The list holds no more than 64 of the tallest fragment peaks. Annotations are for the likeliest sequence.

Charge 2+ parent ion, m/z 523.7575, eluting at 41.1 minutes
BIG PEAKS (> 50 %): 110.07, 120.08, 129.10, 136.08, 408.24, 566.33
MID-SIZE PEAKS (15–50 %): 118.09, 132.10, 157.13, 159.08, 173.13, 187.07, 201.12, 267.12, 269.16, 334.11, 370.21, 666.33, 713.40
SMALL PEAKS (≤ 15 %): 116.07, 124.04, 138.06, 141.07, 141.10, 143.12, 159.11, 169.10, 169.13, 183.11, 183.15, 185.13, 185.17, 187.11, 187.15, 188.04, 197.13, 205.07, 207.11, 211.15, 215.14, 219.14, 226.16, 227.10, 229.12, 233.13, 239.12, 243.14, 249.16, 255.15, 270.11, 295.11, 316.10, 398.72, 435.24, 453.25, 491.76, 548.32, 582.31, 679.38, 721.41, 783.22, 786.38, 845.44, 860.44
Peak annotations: 110.07 is Imm-H, 120.08 is Imm-F, 132.10 is y1, 159.08 is a2, 187.07 is b2, 269.16 is y2, 270.11 is b3-CH4SO, 316.10 is b3-H2O, 334.11 is b3, 370.21 is y3, 435.24 is int. PVTH, 491.76 is p-CH4SO 2+, 548.32 is y5-H2O, 566.33 is y5, 713.40 is y6, 860.44 is y7
Peptide: DAM[+15.9949]FPVTHI
Estimated probability: 0.99
Also possible: none
PTMs: oxidation on M3 | Calculated mass: 1045.4903 Da | Bonds covered: 6 of 8 | From protein: cAMP-dependent protein kinase type I-beta regulatory subunit (PRKAR1B, P31321) | Protein positions: 151-159 | Order not fixed by the main ion series: D1-A2, P5-V6

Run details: The analysed material came from Homo sapiens. The study asks how aberrant SUMOylation shapes the HLA class-I immunopeptidome of lymphoma and other cancer cells. A panel of lymphoma cell lines was profiled by HLA-I ligandomics, and selected lines were treated with the SUMOylation inhibitor subasumstat (TAK-981), IFN-gamma or both. This deposit holds a single HLA class-I ligand run from one untreated panel cell line. Experimental condition: strain: Karpas-1106P; material: cells (cell line); health: primary mediastinal large B-cell lymphoma; extract: HLA class-I bound peptides (W6/32 immunopurification). Enzyme: none (no digestion step). Note that the data were acquired on Q Exactive with HCD fragmentation.